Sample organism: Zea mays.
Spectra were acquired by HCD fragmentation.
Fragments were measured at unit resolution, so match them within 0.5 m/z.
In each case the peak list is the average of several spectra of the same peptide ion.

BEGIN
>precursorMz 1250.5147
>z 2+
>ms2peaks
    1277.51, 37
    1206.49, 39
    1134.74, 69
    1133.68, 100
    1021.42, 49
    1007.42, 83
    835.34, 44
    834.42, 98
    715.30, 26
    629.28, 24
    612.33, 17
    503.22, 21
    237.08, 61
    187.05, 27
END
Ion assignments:
834.42 → y(6)
1206.49 → y(9)
1277.51 → y(10)
1021.42 → b(8)
835.34 → y(6) 13C
Likeliest peptide: M[+15.9949]FDVSDM[+15.9949]YTTADAWGWTWER
Conf.: 60%